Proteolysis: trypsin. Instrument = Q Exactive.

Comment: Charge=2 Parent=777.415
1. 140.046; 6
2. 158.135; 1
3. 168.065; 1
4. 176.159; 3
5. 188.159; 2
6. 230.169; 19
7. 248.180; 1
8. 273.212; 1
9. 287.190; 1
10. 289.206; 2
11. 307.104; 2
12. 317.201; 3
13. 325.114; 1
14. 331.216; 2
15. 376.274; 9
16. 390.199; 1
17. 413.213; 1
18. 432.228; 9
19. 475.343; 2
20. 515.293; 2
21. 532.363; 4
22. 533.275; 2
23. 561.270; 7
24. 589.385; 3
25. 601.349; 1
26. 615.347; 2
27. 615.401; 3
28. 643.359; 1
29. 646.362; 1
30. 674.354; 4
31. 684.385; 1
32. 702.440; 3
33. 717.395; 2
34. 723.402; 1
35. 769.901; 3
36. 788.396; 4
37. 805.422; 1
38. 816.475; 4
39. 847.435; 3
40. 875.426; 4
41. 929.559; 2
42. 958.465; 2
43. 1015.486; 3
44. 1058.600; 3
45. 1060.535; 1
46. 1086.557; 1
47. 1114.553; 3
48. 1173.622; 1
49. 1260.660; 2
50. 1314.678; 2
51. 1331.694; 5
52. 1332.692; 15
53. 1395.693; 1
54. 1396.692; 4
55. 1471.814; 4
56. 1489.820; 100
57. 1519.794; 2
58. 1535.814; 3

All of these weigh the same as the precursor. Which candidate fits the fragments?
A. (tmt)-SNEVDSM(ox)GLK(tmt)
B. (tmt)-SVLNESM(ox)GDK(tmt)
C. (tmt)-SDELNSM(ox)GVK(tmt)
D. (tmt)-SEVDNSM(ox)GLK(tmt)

C, i.e. (tmt)-SDELNSM(ox)GVK(tmt).

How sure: 0.99
Matched peaks:
230.169	cleaved tag
289.206	a1
317.201	b1
376.274	y1
432.228	b2
475.343	y2
532.363	y3
533.275	a3
561.270	b3
615.401	y4-64
646.362	a4
674.354	b4
788.396	b5
816.475	y6-64
847.435	a6
875.426	b6
929.559	y7-64
958.465	b7-64
1015.486	b8-64
1058.600	y8-64
1114.553	b9-64
1173.622	y9-64